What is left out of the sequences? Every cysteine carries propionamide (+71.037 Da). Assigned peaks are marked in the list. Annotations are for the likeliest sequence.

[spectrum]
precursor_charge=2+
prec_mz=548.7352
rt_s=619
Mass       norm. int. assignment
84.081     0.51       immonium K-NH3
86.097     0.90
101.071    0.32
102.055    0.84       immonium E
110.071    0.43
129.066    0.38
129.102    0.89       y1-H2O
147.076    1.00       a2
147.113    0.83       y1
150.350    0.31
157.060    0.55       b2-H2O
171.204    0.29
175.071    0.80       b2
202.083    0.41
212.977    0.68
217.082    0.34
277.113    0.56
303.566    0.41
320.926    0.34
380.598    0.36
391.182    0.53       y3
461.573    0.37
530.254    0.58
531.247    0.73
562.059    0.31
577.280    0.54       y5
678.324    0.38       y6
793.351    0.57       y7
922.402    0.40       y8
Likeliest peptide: SSEDTSVEDK, confident, 99%
Modifications: none
Elemental formula: C42H69N11O23
Theoretical neutral mass: 1095.4568 Da
Explained intensity: 50%
Bonds covered: 6 of 9
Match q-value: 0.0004
Protein: Serine/threonine-protein phosphatase 4 regulatory subunit 1 (PPP4R1, A0AAA9RZ41)
Residues: 357-366
Organism: Bos taurus
Observed mass: 1095.456 Da
Residues whose order the peaks leave open: S6-V7, E8-D9

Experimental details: This sample is of Bos taurus origin. Experimental condition: strain: German Holstein; material: kidney cortex and medulla; medium: total mixed ration, 15% crude protein. Proteolytic enzyme: trypsin. Instrument | Q Exactive HF.